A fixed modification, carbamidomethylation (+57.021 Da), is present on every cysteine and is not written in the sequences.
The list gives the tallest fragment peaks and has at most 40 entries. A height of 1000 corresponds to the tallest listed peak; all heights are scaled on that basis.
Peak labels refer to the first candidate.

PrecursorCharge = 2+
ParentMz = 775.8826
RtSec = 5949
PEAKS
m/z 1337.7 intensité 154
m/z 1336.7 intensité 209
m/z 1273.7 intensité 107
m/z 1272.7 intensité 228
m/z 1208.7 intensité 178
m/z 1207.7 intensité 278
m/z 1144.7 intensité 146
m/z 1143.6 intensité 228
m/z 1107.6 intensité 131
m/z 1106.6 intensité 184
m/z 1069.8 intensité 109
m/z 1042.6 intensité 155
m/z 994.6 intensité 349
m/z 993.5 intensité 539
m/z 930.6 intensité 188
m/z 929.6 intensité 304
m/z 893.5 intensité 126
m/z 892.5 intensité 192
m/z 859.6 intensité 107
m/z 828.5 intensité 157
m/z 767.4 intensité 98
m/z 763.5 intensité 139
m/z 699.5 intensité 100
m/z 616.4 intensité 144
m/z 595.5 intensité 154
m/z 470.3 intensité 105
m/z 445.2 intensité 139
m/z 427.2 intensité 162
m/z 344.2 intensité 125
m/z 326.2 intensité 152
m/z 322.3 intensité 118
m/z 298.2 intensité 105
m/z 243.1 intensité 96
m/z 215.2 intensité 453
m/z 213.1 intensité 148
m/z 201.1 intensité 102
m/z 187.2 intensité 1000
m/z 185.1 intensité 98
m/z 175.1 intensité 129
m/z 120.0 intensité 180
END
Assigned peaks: 175.1 y1, 322.3 y2, 616.4 y4, 763.5 y5, 892.5 y6, 993.5 y7, 1106.6 y8, 1207.7 y9, 1336.7 y10, 215.2 b2, 344.2 b3, 445.2 b4, 595.5 y9-H2O++, 326.2 b3-H2O, 427.2 b4-H2O, 187.2 a2, 120.0 immonium F, 893.5 y6 isotope, 994.6 y7 isotope, 1107.6 y8 isotope, 1208.7 y9 isotope, 1337.7 y10 isotope
First choice: TLETLTEM(ox)FFFR (confidence 99%)
Mods: oxidation on M8; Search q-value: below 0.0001; From protein: Apicomplexan specific, related protein (TGME49_219500, S8FZF3); Residues the ladder does not order: T1-L2

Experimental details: The material is from Toxoplasma gondii. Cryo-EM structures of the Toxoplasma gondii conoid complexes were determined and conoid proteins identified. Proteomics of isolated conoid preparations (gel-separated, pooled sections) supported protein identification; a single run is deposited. For digestion, trypsin was used. Data were collected on Orbitrap Eclipse. MS2 resolution: low (0.5 m/z tolerance).